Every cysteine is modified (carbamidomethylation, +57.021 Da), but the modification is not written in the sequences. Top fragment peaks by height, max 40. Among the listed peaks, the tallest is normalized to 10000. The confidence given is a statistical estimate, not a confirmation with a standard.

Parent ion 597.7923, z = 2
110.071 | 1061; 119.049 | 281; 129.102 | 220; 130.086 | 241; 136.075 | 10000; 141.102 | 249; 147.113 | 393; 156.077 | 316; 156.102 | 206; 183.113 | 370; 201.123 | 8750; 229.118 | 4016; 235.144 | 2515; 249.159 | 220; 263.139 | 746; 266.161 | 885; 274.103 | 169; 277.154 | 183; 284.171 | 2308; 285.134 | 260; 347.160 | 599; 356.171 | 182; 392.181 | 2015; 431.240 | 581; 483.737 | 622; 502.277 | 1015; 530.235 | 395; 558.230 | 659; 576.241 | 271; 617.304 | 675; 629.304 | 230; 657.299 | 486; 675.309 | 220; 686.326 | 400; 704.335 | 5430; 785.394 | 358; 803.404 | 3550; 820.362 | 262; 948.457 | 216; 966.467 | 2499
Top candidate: DLYVSDAFHK 99%
Molecular formula: C55H79N13O17
Theoretical neutral mass: 1193.5717 Da
Share of listed intensity explained: 92%
Bond coverage: 8 of 9
Protein's organism: Homo sapiens
Measured neutral mass: 1193.570 Da
Residues the ladder does not order: D1-L2
Identified fragments: 136.075: Y immonium, 201.123: a2, 704.335: y6, 229.118: b2, 803.404: y7, 235.144: YV-CO internal, 966.467: y8, 284.171: y2, 392.181: b3, 110.071: H immonium, 502.277: y4, 266.161: y2-H2O, 263.139: YV internal, 617.304: y5, 483.737: y8 2+, 431.240: y3, 686.326: y6-H2O, 147.113: y1, 785.394: y7-H2O, 285.134: FH internal, 130.086: y1-NH3, 129.102: y1-H2O, 249.159: LY-CO internal, 948.457: y8-H2O, 277.154: LY internal, 356.171: AFH internal, 274.103: SDA internal

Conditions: The sample is from Homo sapiens. Recorded for this sample: extract: depleted plasma, basic reversed-phase peptide fraction; fraction: 5. Fragmentation mode: HCD.